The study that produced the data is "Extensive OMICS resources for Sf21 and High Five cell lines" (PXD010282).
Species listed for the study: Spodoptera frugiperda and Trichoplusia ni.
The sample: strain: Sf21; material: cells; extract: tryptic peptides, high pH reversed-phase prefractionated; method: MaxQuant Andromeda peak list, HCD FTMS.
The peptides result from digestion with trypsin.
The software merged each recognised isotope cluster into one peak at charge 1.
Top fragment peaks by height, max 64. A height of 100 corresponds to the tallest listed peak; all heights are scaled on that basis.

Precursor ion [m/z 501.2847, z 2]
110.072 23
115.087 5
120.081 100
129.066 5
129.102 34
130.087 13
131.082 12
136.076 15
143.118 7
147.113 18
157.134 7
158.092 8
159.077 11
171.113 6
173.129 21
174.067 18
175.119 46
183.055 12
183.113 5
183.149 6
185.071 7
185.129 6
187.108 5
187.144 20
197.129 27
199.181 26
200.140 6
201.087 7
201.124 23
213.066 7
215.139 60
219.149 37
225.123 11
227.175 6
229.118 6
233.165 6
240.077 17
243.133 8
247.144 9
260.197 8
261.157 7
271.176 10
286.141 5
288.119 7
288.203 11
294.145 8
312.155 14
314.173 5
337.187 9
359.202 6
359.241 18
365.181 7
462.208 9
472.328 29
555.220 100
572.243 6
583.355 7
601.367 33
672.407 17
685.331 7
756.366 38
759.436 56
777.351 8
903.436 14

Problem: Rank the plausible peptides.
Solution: ELSAELALR (confidence 99%)

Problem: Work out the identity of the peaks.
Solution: y1-NH3 (158.092) | y1 (175.119) | a2 (215.139) | b2-H2O (225.123) | b2 (243.133) | y2-NH3 (271.176) | internal SAE (288.119) | y2 (288.203) | b3-H2O (312.155) | internal AEL (314.173) | y3 (359.241) | y4 (472.328) | y5-H2O (583.355) | y5 (601.367) | y6 (672.407) | y7 (759.436)

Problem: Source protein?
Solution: Nucleosome-remodeling factor subunit NURF301 isoform X1 (LOC118267336, A0A9R0D1U6, Spodoptera frugiperda), residues 2249 to 2257; number of other genes with the same peptide: 2.

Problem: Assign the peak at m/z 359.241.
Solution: At m/z 359.241 the ion is y3, which denotes the last 3 residues (ALR), charge 1+.